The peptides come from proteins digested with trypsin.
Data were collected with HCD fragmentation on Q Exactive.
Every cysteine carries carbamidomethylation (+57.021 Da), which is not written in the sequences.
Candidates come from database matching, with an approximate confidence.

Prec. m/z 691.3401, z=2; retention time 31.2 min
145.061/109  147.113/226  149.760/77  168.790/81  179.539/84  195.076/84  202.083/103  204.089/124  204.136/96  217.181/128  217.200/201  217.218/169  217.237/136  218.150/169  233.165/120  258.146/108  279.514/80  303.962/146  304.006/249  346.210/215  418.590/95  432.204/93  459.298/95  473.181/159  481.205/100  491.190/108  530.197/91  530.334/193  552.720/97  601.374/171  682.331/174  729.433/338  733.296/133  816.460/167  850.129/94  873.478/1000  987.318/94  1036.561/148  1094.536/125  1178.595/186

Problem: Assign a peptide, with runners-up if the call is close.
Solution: GSSGGYGSGAAALQAK 99%

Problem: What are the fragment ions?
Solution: 145.061 = b2, 147.113 = y1, 202.083 = SGG internal, 218.150 = y2, 346.210 = y3, 459.298 = y4, 491.190 = b6-H2O, 530.334 = y5, 601.374 = y6, 682.331 = parent-H2O++, 729.433 = y8, 816.460 = y9, 873.478 = y10, 1036.561 = y11

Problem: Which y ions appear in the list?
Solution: y1, y2, y3, y4, y5, y6, y8, y9, y10 and y11.

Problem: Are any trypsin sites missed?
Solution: None present.